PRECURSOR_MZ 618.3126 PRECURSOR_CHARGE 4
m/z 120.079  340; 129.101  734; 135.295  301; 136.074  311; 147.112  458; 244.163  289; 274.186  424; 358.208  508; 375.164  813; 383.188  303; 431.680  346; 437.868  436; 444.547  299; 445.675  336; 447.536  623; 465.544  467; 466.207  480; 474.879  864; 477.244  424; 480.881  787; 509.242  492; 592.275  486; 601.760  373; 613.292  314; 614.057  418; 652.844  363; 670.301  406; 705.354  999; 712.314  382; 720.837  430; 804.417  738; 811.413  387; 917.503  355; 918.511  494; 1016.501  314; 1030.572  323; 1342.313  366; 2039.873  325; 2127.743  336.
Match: M[+15.9949]QHENPHVVNHTLLVLDAC[+57.0215]VK
Confidence in the match: near certain, 99%
PTMs: oxidation on M1 and carbamidomethylation on C19
Elemental formula: C106H172N32O32S2
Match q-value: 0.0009
Neutral mass: 2469.221 Da
Order taken from the database: M1-H7, V8-N10, A18-V20
Marked peaks: y1-H2O 129.101 | y1 147.112 | b7^2 445.675 | y4 477.244 | b12^3 480.881 | y5 592.275 | b10^2 601.760 | prec-NH3^4 614.057 | b11^2 670.301 | y6 705.354 | b12-NH3^2 712.314 | b12^2 720.837 | y7 804.417 | y8 917.503 | y9 1030.572

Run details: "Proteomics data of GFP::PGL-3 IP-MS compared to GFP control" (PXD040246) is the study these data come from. Source organism: Caenorhabditis elegans. The proteins underwent trypsin digestion. Recorded with HCD fragmentation (instrument: Orbitrap Exploris 480).